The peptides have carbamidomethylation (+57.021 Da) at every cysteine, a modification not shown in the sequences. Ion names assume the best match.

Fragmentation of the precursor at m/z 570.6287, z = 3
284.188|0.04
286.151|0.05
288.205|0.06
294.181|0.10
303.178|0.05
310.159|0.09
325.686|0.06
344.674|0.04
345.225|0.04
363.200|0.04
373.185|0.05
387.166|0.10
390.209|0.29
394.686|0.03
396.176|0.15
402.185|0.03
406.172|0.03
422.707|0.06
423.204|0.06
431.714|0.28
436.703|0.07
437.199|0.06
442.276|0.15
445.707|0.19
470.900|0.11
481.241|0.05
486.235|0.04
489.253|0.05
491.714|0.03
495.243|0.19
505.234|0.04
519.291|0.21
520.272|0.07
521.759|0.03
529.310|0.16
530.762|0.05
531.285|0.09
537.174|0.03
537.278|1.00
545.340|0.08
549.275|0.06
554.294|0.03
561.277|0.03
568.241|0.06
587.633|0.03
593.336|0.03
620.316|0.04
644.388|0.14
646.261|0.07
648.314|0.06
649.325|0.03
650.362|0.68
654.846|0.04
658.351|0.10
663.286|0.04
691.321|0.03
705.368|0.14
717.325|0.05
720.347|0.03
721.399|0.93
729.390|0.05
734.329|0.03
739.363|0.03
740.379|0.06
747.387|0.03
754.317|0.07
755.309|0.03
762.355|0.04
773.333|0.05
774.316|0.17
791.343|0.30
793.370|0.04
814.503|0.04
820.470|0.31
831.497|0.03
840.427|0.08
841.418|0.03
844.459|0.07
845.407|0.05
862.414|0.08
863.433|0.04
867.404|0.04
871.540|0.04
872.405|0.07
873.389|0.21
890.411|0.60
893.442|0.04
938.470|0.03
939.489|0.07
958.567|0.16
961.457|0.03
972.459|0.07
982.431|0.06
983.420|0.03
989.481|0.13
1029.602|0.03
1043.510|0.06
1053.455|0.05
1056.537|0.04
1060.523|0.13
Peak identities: 303.178 is y2 +QR | 390.209 is y3 +S | 537.278 is y4 +F | 650.362 is y5 +I | 325.686 is y5²⁺ | 721.399 is y6 +A | 820.470 is y7 +V | 663.286 is b6 | 734.329 is b7 +A | 791.343 is b8 +G | 396.176 is b8²⁺ | 890.411 is b9 +V | 445.707 is b9²⁺ | 989.481 is b10 +V | 495.243 is b10²⁺ | 1060.523 is b11 +A | 530.762 is b11²⁺ | 286.151 is y2-NH3 | 373.185 is y3-NH3 | 646.261 is b6-NH3 | 773.333 is b8-H2O | 774.316 is b8-NH3 | 387.166 is b8-H2O²⁺ | 872.405 is b9-H2O | 873.389 is b9-NH3 | 436.703 is b9-H2O²⁺ | 437.199 is b9-NH3²⁺ | 972.459 is b10-NH3 | 486.235 is b10-H2O²⁺ | 521.759 is b11-H2O²⁺ | 862.414 is a9
ID: QNPHGEAGVVAIFSQR, 0.99
Formula: C74H116N24O23 | Mass error: -0.1 ppm | Explained intensity: 59% | Bonds covered: 9 of 15 | Order not fixed by the main ion series: Q1-E6, Q15-R16

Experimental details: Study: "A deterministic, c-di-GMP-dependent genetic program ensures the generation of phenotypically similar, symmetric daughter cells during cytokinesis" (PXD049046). Species of origin: Myxococcus xanthus. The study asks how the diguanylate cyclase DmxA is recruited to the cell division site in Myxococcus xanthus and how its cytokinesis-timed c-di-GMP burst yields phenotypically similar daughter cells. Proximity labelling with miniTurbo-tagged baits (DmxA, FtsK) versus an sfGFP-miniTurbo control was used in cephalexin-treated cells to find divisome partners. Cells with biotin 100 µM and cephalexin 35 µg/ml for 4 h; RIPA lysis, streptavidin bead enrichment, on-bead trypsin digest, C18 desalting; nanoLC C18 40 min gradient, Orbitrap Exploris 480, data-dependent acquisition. The peptides come from proteins digested with trypsin. Acquired on Orbitrap Exploris 480 with HCD.